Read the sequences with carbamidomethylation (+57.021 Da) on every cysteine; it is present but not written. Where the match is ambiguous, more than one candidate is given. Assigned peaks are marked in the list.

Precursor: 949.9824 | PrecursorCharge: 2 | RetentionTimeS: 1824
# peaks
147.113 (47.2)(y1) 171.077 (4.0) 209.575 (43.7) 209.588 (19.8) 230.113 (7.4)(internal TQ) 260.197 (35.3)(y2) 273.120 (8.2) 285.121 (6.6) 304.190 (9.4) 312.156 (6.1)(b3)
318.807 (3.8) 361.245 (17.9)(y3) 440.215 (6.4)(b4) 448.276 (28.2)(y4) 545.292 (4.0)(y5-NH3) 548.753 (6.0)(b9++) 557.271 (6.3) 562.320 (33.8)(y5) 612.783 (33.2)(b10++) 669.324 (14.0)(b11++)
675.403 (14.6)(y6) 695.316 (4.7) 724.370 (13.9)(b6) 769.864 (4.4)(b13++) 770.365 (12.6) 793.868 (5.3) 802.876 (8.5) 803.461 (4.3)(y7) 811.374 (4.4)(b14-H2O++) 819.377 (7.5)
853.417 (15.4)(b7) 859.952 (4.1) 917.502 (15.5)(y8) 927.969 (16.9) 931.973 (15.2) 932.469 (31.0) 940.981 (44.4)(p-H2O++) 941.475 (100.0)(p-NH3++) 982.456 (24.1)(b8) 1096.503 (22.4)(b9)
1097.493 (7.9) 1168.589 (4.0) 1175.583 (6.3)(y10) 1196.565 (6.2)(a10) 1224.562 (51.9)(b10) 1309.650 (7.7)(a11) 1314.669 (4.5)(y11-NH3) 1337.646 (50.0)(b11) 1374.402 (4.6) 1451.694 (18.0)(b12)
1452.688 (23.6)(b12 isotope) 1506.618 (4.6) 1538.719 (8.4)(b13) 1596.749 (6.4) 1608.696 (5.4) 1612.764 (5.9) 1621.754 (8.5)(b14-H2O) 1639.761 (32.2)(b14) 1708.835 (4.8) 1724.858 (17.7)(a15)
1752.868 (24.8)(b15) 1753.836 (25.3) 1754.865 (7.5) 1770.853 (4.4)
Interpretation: (pyro)-QVTQQREENQLNSTIK 99%
Modified residues: cyclisation to pyroglutamate on the N-terminus
Molecular formula: C78H131N25O30
Precursor mass error: +0.5 ppm
Bonds covered: 12 of 15
Protein's organism: Synechocystis sp.
Neutral mass: 1897.950 Da
Order not fixed by the main ion series: Q1-T3, Q5-R6

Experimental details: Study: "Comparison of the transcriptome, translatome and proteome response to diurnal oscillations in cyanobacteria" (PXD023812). The sample was obtained from Synechocystis sp. PCC 6803 substr. GT-I. Conditions of this sample: strain: PCC 6803 substrain GT-I; material: cells; medium: BG-11; setting: turbidostat photobioreactor, artificial day-night light regime, 7% CO2. Digestion of the proteins employed trypsin. Run on Q Exactive HF, fragmented with HCD.